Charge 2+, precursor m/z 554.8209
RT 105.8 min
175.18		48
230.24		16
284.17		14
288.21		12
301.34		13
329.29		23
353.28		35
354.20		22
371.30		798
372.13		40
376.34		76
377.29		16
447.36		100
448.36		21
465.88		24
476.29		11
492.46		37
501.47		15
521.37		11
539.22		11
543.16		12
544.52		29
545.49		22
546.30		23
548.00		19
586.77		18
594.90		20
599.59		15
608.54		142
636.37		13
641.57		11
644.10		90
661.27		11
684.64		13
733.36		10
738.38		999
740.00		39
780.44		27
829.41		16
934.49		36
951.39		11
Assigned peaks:
175.18,y1
371.30,y3
780.44,y6
329.29,b1
738.38,b4
934.49,b6
353.28,y3-H2O
372.13,y3+i
ID: (+229.16)-VFFDPVR (95%)
Chemical formula: C51[13C]4H82N11[15N]O12 | Error: -0.7 ppm | Share of listed intensity explained: 69% | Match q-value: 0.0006 | Source protein: Uncharacterized protein (PAPYR_1802, A0ABQ8US66) | Location: 4563-4569 | Species: Paratrimastix pyriformis | Neutral mass: 1107.627 Da | Residues the ladder does not order: F2-D4, P5-V6

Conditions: Species: Paratrimastix pyriformis. Recorded for this sample: material: cells; tmt channels: differential centrifugation subcellular fractions (LOPIT). Enzyme used for proteolysis: trypsin. Setup: Orbitrap Fusion, CID. The fragment scans are low resolution (about ±0.5 m/z).